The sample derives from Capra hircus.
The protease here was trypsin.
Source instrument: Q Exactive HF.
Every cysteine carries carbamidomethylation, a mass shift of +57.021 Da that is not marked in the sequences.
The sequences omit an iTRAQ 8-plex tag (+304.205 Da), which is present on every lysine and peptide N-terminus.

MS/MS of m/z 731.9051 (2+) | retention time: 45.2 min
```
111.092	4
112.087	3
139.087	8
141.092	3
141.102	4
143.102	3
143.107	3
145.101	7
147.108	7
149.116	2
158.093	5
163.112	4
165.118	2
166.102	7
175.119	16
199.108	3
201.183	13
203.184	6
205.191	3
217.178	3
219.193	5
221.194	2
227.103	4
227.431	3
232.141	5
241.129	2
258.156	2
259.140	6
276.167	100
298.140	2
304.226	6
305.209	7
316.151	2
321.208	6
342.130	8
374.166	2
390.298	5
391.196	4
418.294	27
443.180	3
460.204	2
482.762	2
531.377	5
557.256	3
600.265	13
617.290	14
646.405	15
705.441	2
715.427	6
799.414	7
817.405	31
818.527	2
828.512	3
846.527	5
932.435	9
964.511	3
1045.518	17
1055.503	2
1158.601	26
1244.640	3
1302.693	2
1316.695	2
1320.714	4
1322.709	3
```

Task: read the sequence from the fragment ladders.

Neutral precursor mass: 1461.796 Da, from m/z 731.9051 at charge 2+.

y series read C-terminus first; origin at water plus a proton (19.018):
y1 175.119: +156.101 = R
y2 276.167: +101.048 = T
y3 391.196: +115.029 = D
y5 617.290: +226.094 = a gap (could be E + P, in either order)
y7 817.405: +200.115 = a gap (could be L/I + S, or T + V, in either order)
y8 932.435: +115.030 = D
y9 1045.518: +113.083 = L/I
MH+ exceeds the last y ion by 417.28, corresponding to L/I with the terminal +304.21

Here is the b series, read from the N-terminus and starting from a proton (1.007):
b1 418.294: +417.287 = L/I with the terminal +304.21
b2 531.377: +113.083 = L/I
b3 646.405: +115.028 = D
b5 846.527: +200.122 = a gap (could be L/I + S, or T + V, in either order)

Combined: LLD[200.122 Da][226.094 Da]DTR. These steps give only the mass of each gap. Read L as L or I.

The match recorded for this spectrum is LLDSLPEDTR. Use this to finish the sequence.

The gap of 200.122 is SL, calculated 200.116.
The gap of 226.094 is PE, calculated 226.095.
Peptide mass: 1461.798 Da (calculated).

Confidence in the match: 99%
Matched peaks: 175.119 is y1 | 276.167 is y2 | 391.196 is y3 | 617.290 is y5 | 817.405 is y7 | 932.435 is y8 | 1045.518 is y9 | 418.294 is b1 | 531.377 is b2 | 646.405 is b3 | 846.527 is b5 | 158.093 is y1-NH3 | 258.156 is y2-H2O | 259.140 is y2-NH3 | 374.166 is y3-NH3 | 600.265 is y5-NH3 | 715.427 is b4-H2O | 828.512 is b5-H2O | 390.298 is a1 | 818.527 is a5 | 199.108 is internal PE-CO | 227.103 is internal PE | 298.140 is internal LDS-H2O | 316.151 is internal LDS | 342.130 is internal PED | 443.180 is internal PEDT | 112.087 is immonium R-NH3